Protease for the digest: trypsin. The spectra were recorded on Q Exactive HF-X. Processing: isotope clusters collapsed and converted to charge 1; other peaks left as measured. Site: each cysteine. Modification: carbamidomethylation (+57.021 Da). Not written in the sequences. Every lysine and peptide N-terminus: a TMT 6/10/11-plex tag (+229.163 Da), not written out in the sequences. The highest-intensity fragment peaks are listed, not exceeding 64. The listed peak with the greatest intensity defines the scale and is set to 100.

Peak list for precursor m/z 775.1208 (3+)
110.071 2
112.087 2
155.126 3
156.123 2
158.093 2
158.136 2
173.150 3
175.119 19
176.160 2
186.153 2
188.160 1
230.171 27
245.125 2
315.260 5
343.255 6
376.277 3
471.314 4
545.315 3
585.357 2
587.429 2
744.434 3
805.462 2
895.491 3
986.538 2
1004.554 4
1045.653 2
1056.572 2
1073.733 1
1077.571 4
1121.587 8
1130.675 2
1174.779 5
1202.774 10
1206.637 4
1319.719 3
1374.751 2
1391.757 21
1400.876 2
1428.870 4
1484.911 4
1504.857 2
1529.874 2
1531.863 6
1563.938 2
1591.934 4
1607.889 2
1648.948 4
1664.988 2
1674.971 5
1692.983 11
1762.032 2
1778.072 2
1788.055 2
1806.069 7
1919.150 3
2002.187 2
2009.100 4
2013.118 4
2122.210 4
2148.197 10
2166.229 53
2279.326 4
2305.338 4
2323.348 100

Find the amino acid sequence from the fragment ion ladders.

Since the precursor at m/z 775.1208 has charge 3+, its neutral mass is 2322.341 Da.

Take water plus a proton (19.018) as the start and read the y series from the C-terminus:
y1 175.119: +156.101 = R
y(n) 895.491: +720.372 = residues not identified by this step
y(n) 1121.587: +226.096 = a gap that fits E + P (order open)
y(n) 1607.889: +486.302 = a gap that fits E + K(+229.16) (order open)
Last y ion to MH+: 715.46 = a gap that fits E + K(+229.16), after taking off the terminal +229.16 (order open)

b ions in order from the N-terminus, measured from a proton (1.007):
b1 587.429: +586.422 = K(+229.16) with the terminal +229.16
b3 1073.733: +486.304 = a gap that fits E + K(+229.16) (order open)
b4 1202.774: +129.041 = E
b6 1428.870: +226.096 = a gap that fits E + P (order open)
b7 1591.934: +163.064 = Y
b8 1692.983: +101.049 = T
b9 1806.069: +113.086 = L/I
b10 1919.150: +113.081 = L/I
Subtract the last b ion from the whole peptide (MH+, less water): 386.19 = residues not identified by this step

Between the cleavages of b 587.429 and y 1607.889, by the precursor mass: 129.04 = E
Between the cleavages of b 1073.733 and y 1607.889, by the precursor mass: 357.27 = K(+229.16)
Between the cleavages of b 1919.150 and y 175.119, by the precursor mass: 230.09 = a gap that fits E + T (order open)

That gives KEKE{226.096}YTLL{230.09}R; these steps do not settle the rest. Each L may be isoleucine.

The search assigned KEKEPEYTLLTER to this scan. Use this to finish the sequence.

- PE: calculated 226.095, observed 226.096
- TE: calculated 230.090, observed 230.09
Its calculated mass is 2322.340 Da, and the precursor gives 2322.341.

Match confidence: high
Fragment annotation: Imm-R-NH3 (112.087) | y1-NH3 (158.093) | y1 (175.119) | tag ion (230.171) | b1 (587.429) | y7 (895.491) | b3 (1073.733) | y9 (1121.587) | a4 (1174.779) | b4 (1202.774) | a6 (1400.876) | b6 (1428.870) | a7 (1563.938) | b7 (1591.934) | y11 (1607.889) | a8 (1664.988) | b8-H2O (1674.971) | b8 (1692.983) | a9 (1778.072) | b9-H2O (1788.055) | b9 (1806.069) | b10 (1919.150) | b11-H2O (2002.187) | parent (2323.348)